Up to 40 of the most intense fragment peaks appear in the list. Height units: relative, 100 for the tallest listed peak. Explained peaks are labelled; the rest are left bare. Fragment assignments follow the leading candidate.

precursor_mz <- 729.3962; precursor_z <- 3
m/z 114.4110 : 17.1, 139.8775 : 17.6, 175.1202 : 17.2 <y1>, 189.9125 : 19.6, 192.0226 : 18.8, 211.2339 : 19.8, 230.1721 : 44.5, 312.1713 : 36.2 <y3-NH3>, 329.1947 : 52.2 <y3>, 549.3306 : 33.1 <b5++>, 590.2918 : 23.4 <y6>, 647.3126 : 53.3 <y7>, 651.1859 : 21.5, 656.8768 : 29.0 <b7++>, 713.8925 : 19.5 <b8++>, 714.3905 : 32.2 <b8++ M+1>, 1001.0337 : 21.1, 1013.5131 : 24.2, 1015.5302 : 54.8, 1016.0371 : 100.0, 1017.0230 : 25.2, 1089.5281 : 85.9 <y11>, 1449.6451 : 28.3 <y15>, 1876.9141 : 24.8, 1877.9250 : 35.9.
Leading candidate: [+304.2071]-K[+304.2071]STGDSQNLGSSSPGR - very strong
Calculated mass: 2185.1584 Da
Error: +3.8 ppm
Bonds covered: 8 of 15
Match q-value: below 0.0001
From protein: Growth arrest-specific protein 7 (Gas7, Q60780)
Position in protein: 96-111
Taxon: Mus musculus

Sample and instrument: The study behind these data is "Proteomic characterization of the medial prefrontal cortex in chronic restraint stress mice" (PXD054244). Origin (species): Mus musculus. Recorded for this sample: material: medial prefrontal cortex. Digestion: trypsin. Which instrument? Orbitrap Fusion Lumos.